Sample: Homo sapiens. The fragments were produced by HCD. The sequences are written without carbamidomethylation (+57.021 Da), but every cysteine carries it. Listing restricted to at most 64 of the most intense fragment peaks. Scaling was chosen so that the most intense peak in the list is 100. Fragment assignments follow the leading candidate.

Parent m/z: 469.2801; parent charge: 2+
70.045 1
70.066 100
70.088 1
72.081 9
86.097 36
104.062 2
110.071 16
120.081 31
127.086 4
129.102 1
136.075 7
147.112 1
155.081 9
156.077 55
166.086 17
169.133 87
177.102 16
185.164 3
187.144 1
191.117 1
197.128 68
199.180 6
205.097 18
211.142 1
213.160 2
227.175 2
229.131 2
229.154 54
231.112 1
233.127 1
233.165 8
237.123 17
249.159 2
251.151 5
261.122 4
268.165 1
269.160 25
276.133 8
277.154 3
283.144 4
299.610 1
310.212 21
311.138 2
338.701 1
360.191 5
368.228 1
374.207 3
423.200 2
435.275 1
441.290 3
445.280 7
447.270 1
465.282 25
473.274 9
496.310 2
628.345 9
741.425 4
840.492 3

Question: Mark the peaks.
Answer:
ion	m/z
P immonium	70.066
V immonium	72.081
L/I immonium	86.097
H immonium	110.071
Y immonium	136.075
y1	156.077
a2	169.133
int. VI-CO	185.164
b2	197.128
int. VI	213.160
int. YP-CO	233.127
int. IY-CO	249.159
y2-H2O	251.151
int. YP	261.122
y2	269.160
int. IY	277.154
b3	310.212
int. YPV	360.191
y3	368.228
int. IYP	374.207
a4	445.280
y4-H2O	447.270
y4	465.282
b4	473.274
y5	628.345
y6	741.425
y7	840.492

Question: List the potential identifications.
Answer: PVIYPVLH
Match confidence: 0.99